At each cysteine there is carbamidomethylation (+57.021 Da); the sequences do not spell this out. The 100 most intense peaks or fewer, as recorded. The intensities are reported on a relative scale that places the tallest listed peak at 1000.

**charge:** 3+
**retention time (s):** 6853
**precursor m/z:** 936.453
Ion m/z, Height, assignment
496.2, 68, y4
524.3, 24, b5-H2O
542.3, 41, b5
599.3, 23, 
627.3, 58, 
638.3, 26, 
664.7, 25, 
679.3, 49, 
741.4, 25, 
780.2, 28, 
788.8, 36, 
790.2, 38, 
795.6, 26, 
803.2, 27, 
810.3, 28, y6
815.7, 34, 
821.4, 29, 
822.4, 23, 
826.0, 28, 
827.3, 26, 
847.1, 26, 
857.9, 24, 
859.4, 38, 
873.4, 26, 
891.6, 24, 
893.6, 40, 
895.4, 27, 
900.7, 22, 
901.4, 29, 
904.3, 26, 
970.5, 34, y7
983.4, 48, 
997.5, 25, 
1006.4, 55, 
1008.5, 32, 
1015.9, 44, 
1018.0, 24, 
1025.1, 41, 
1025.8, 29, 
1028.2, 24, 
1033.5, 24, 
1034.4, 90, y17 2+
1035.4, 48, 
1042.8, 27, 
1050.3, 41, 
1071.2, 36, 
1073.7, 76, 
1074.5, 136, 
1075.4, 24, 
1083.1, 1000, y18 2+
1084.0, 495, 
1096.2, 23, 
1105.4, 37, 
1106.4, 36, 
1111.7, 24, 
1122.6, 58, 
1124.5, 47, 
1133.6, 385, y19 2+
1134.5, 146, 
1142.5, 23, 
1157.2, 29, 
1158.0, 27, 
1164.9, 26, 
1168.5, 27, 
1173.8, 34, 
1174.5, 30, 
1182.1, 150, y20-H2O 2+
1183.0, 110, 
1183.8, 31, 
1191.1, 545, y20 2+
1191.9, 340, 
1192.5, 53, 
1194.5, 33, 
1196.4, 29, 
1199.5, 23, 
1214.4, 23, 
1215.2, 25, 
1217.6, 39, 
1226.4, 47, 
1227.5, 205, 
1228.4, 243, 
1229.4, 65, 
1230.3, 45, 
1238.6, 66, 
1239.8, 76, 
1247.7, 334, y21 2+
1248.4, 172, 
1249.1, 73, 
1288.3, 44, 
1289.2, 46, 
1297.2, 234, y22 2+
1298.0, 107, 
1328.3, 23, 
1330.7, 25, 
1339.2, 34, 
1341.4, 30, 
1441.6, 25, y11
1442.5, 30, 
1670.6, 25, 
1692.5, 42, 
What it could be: {"LTVIDTPGFGDHINNENCWQPIMK[Label:13C(6)15N(2)]": "99%"}
Modifications: a heavy SILAC label on K24 | Intensity explained: 39% | Bond coverage: 10 of 23 | Source protein: Septin-9 (SEPTIN9, Q9UHD8) | Organism: Homo sapiens | Residues the ladder does not order: L1-T2, G8-I13, N14-N17, W19-Q20, P21-K24

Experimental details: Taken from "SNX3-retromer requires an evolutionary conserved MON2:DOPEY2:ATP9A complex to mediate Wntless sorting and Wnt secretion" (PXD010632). This one is from Homo sapiens. The study identifies interaction partners of the retromer-associated sorting nexin SNX3 in human cells to understand how SNX3-retromer sorts the Wnt chaperone Wntless. GFP, GFP-SNX3 and GFP-SNX12 expressing RPE-1 cells were SILAC-labelled, immunoisolated with GFP traps, pooled and analysed together in one multiplexed LC-MS/MS dataset. Digestion of the proteins employed trypsin. The measurements used LTQ Orbitrap Velos as the mass spectrometer and CID for fragmentation. Fragments were measured at unit resolution, so match them within 0.5 m/z.